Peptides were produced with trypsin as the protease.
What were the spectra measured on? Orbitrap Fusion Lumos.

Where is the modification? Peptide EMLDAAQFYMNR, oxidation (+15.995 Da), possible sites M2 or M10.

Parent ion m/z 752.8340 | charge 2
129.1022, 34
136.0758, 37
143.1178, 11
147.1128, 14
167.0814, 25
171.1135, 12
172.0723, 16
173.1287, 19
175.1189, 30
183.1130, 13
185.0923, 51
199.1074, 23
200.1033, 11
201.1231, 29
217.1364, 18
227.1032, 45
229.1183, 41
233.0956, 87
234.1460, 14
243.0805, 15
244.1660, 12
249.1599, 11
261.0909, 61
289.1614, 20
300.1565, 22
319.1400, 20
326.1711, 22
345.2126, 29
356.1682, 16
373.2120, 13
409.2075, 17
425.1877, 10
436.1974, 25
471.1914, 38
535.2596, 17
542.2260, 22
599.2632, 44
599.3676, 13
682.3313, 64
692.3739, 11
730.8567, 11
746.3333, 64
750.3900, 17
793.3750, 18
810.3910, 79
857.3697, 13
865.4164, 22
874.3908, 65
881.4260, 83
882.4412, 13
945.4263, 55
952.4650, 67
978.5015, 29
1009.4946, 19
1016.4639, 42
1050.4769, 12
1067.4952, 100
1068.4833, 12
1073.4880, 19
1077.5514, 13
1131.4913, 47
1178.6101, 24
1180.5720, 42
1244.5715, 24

The modification is placed on M10, which gives EMLDAAQFYM[Oxidation]NR. The modification must be on M10, not on M2, to fit b2 at 261.0909, y5 at 746.3333 and y6 at 874.3908.

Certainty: 0.99
Annotation: imm Y 136.0758 | y1 175.1189 | a2 233.0956 | b2-H2O 243.0805 | b2 261.0909 | y2 289.1614 | LDA internal 300.1565 | b3-H2O 356.1682 | y3 436.1974 | b4-H2O 471.1914 | y4-CH4SO 535.2596 | b5-H2O 542.2260 | y4 599.2632 | y5-CH4SO 682.3313 | y5 746.3333 | y6-CH4SO 810.3910 | y6-NH3 857.3697 | y6 874.3908 | y7-CH4SO 881.4260 | y7 945.4263 | y8-CH4SO 952.4650 | y8 1016.4639 | y9-CH4SO 1067.4952 | y9 1131.4913 | y10-CH4SO 1180.5720 | y10 1244.5715